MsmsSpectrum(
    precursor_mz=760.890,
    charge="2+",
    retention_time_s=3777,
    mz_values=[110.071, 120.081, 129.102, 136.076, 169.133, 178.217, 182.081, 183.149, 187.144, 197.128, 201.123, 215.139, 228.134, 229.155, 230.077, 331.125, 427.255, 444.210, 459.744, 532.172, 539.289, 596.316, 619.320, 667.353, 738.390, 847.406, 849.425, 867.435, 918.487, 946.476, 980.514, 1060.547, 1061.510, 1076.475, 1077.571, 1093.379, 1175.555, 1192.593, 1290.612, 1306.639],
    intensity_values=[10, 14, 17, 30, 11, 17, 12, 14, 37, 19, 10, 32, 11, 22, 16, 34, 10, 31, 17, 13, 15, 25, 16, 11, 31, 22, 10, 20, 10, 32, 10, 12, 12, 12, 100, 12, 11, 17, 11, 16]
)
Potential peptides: {"LTNDPLEAAHGGNVL": "near certain, 99%"}
Modifications: none; Cleavages seen: 9 of 14; Protein: Ornithine transcarbamylase, mitochondrial (OTC, P00480); Location: 246-260; Residues whose order the peaks leave open: L1-T2, H10-N13, V14-L15
Fragment ions:
  110.071 immonium H
  187.144 a2
  197.128 b2-H2O
  215.139 b2
  230.077 int. ND
  331.125 int. TND
  444.210 b4
  539.289 y11++
  596.316 y6
  619.320 int. PLEAAH
  667.353 y7
  738.390 y8
  849.425 y9-H2O
  867.435 y9
  980.514 y10
  1060.547 y11-NH3
  1077.571 y11
  1192.593 y12
  1290.612 b13
  1306.639 y13

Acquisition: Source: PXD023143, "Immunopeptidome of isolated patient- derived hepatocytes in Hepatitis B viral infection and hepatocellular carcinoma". The biological material was derived from Homo sapiens. Recorded for this sample: extract: HLA-I bound peptides (immunoprecipitation). The experiment did not involve protease digestion of the sample. MS instrument: Orbitrap Fusion Lumos | fragmentation: HCD.